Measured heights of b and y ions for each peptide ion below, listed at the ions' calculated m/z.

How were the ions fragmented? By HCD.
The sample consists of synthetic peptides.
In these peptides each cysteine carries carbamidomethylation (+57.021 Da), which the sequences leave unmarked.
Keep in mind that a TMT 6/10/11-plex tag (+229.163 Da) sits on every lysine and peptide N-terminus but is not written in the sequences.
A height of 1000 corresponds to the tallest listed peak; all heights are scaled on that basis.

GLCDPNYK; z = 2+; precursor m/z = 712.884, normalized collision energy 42
    287.192:330 "b1"
    375.721:10 "y4^2"
    376.276:310 "y1"
    400.276:220 "b2"
    539.339:210 "y2"
    560.306:150 "b3"
    653.382:90 "y3"
    675.333:1000 "b4"
    750.435:740 "y4"
    865.462:30 "y5"
    886.429:70 "b6"
    1025.492:20 "y6"
    1049.492:20 "b7"

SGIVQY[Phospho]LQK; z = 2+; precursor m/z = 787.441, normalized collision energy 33
    317.202:410 "b1"
    374.224:320 "b2"
    376.276:840 "y1"
    487.308:1000 "b3"
    494.757:20 "y5^2"
    504.334:340 "y2"
    544.291:30 "y6^2"
    586.376:680 "b4"
    617.418:290 "y3"
    714.435:360 "b5"
    860.448:290 "y4"
    957.464:210 "b6"
    988.507:190 "y5"
    1070.548:200 "b7"
    1087.575:520 "y6"
    1198.607:240 "b8"
    1200.659:70 "y7"
    1257.681:210 "y8"

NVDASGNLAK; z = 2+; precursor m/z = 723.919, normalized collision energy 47
    344.213:1000 "b1"
    376.276:570 "y1"
    443.282:230 "b2"
    447.313:290 "y2"
    558.308:950 "b3"
    560.397:100 "y3"
    629.346:210 "b4"
    674.440:50 "y4"
    716.378:130 "b5"
    731.461:100 "y5"
    773.399:150 "b6"
    887.442:270 "b7"
    889.530:100 "y7"
    1000.526:50 "b8"

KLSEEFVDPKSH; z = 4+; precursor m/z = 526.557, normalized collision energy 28
    156.077:230 "y1"
    243.109:120 "y2"
    294.218:10 "b1^2"
    300.687:10 "y3^2"
    349.213:950 "y4^2"
    350.760:10 "b2^2"
    394.276:10 "b3^2"
    406.727:50 "y5^2"
    458.797:40 "b4^2"
    523.318:210 "b5^2"
    529.795:10 "y7^2"
    596.853:200 "b6^2"
    600.367:20 "y3"
    621.039:250 "b10^3"
    646.387:90 "b7^2"
    650.050:360 "b11^3"
    697.419:60 "y4"
    703.900:1000 "b8^2"
    812.446:20 "y5"

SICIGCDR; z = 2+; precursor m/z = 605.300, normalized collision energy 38
    175.119:1000 "y1"
    290.146:50 "y2"
    317.202:310 "b1"
    430.286:200 "b2"
    450.177:30 "y3"
    507.198:150 "y4"
    590.317:580 "b3"
    620.282:130 "y5"
    703.401:250 "b4"
    760.422:260 "b5"
    780.313:210 "y6"
    893.397:170 "y7"
    920.453:90 "b6"
    1035.480:310 "b7"

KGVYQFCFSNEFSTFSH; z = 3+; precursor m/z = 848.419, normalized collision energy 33
    156.077:1000 "y1"
    243.109:580 "y2"
    294.218:20 "b1^2"
    322.728:50 "b2^2"
    372.263:130 "b3^2"
    390.177:150 "y3"
    453.794:150 "b4^2"
    491.225:90 "y4"
    517.824:380 "b5^2"
    578.257:90 "y5"
    587.428:70 "b1"
    591.358:200 "b6^2"
    644.450:20 "b2"
    671.373:290 "b7^2"
    725.325:60 "y6"
    743.518:80 "b3"
    744.907:150 "b8^2"
    788.423:140 "b9^2"
    845.445:140 "b10^2"
    854.368:20 "y7"
    906.581:60 "b4"
    909.966:250 "b11^2"
    968.411:10 "y8"
    983.500:60 "b12^2"
    1027.016:30 "b13^2"
    1034.640:70 "b5"
    1055.443:30 "y9"
    1077.540:10 "b14^2"
    1181.708:40 "b6"
    1194.590:30 "b16^2"
    1202.511:20 "y10"
    1341.739:20 "b7"
    1362.542:10 "y11"

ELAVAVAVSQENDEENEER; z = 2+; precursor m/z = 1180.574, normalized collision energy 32
    175.119:270 "y1"
    304.162:230 "y2"
    359.213:590 "b1"
    472.297:590 "b2"
    543.334:1000 "b3"
    547.247:230 "y4"
    642.402:950 "b4"
    676.290:120 "y5"
    713.440:930 "b5"
    805.332:490 "y6"
    812.508:840 "b6"
    883.545:670 "b7"
    982.613:360 "b8"
    1034.402:110 "y8"
    1378.535:370 "y11"
    1477.604:110 "y12"
    1548.641:240 "y13"
    1718.746:90 "y15"

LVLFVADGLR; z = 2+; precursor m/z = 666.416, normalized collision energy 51
    175.119:1000 "y1"
    288.203:60 "y2"
    343.254:950 "b1"
    345.224:780 "y3"
    442.323:730 "b2"
    460.251:40 "y4"
    531.289:30 "y5"
    555.407:600 "b3"
    630.357:20 "y6"
    702.475:260 "b4"
    777.425:20 "y7"
    801.544:50 "b5"
    890.509:10 "y8"

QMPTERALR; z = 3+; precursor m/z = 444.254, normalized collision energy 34
    175.119:600 "y1"
    258.174:290 "y4^2"
    288.203:70 "y2"
    322.696:50 "y5^2"
    358.229:1000 "b1"
    359.240:470 "y3"
    421.746:140 "y7^2"
    486.760:110 "b6^2"
    487.266:250 "y8^2"
    489.269:720 "b2"
    522.279:110 "b7^2"
    578.821:170 "b8^2"
    687.370:70 "b4"
    816.412:40 "b5"
    842.484:20 "y7"
    973.525:20 "y8"

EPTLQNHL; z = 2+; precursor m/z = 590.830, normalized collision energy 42
    269.161:400 "y2"
    359.213:1000 "b1"
    383.204:60 "y3"
    456.266:100 "b2"
    511.262:10 "y4"
    525.282:20 "b7^2"
    557.313:680 "b3"
    670.397:480 "b4"
    798.456:370 "b5"
    822.447:30 "y7"
    912.499:210 "b6"

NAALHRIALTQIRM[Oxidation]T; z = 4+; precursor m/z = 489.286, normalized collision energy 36
    120.066:30 "y1"
    267.101:20 "y2"
    298.182:150 "b6^3"
    335.877:150 "b7^3"
    344.213:150 "b1"
    359.556:380 "b8^3"
    368.719:20 "b5^2"
    397.250:70 "b9^3"
    415.250:490 "b2"
    423.202:190 "y3"
    430.933:60 "b10^3"
    446.769:350 "b6^2"
    473.619:10 "b11^3"
    486.287:470 "b3"
    503.311:220 "b7^2"
    536.286:290 "y4"
    538.830:1000 "b8^2"
    563.348:80 "b13^3"
    595.372:550 "b9^2"
    599.371:130 "b4"
    612.359:10 "b14^3"
    645.896:130 "b10^2"
    664.345:160 "y5"
    678.382:70 "y11^2"
    709.925:90 "b11^2"
    734.924:20 "y12^2"
    736.430:20 "b5"
    765.392:70 "y6"

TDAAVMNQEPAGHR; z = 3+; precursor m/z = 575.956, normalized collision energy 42
    175.119:350 "y1"
    269.148:70 "y5^2"
    312.178:30 "y2"
    331.218:30 "b1"
    369.199:90 "y3"
    440.236:110 "y4"
    446.245:240 "b2"
    517.282:390 "b3"
    537.289:660 "y5"
    588.319:1000 "b4"
    666.332:80 "y6"
    687.387:560 "b5"
    794.390:60 "y7"
    818.428:120 "b6"
    908.433:60 "y8"
    932.471:50 "b7"
    1039.474:20 "y9"